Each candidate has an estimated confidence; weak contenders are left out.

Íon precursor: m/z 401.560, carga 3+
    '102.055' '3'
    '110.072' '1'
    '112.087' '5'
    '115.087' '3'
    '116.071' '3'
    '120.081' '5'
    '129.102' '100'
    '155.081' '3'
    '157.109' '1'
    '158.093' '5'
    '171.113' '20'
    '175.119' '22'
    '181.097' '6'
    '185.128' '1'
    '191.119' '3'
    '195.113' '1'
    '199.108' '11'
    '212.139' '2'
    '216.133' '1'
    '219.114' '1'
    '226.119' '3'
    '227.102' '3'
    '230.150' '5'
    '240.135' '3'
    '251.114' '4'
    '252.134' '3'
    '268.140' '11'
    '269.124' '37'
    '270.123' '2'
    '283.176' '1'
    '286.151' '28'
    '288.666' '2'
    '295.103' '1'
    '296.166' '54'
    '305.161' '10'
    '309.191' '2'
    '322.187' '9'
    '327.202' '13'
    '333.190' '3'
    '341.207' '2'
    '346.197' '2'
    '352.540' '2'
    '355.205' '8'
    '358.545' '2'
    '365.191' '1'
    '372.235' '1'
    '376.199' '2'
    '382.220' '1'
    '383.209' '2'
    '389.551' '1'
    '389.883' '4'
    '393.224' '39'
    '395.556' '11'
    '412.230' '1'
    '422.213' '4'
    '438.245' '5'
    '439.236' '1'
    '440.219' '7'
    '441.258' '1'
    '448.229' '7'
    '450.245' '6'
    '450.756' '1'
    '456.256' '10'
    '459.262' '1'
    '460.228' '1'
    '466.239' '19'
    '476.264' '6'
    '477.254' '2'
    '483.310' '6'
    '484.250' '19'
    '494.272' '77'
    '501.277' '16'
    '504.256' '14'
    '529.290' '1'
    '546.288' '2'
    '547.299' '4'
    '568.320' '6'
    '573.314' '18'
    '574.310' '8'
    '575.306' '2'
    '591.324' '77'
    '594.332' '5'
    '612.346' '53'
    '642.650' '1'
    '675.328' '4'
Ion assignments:
- 175.12: y(1) +R
- 322.19: y(2) +F
- 393.22: y(3) +A
- 494.27: y(4) +T
- 591.32: y(5) +P
- 296.17: y(5)^2
- 459.26: y(8)^2 +PTK
- 358.55: y(9)^3 +R
- 286.15: b(2) +ER
- 484.25: b(4) +PT
- 612.35: b(5) +K
- 355.21: b(6)^2 +P
- 157.11: y(1)-H2O
- 158.09: y(1)-NH3
- 305.16: y(2)-NH3
- 376.20: y(3)-NH3
- 476.26: y(4)-H2O
- 573.31: y(5)-H2O
- 268.14: b(2)-H2O
- 269.12: b(2)-NH3
- 365.19: b(3)-H2O
- 466.24: b(4)-H2O
- 594.33: b(5)-H2O
- 346.20: b(6)-H2O^2
- 102.06: a(1)
- 456.26: a(4)
- 395.56: p-H2O^3
- 171.11: internal-PT-CO
- 181.10: internal-PT-H2O
- 191.12: internal-AF-CO
- 199.11: internal-PT
- 212.14: internal-TK-H2O
- 219.11: internal-AF
- 230.15: internal-TK
- 309.19: internal-PTK-H2O
- 327.20: internal-PTK
- 112.09: imm. R-NH3
- 120.08: imm. F
Suggested sequence: ERPTKPTAFR
Match confidence: 0.99
Modified residues: none
Calculated mass: 1201.6568 Da
Share of listed intensity explained: 70%
Cleavages seen: 8 of 9
Protein: Parkin coregulated gene protein (PACRG, Q96M98)
Location: 64-73
Observed mass: 1201.658 Da
Residues the ladder does not order: P3-T4

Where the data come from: The sample under study is from Homo sapiens. Sample conditions: material: ejaculated spermatozoa. Digested with trypsin. Ions fragmented via HCD.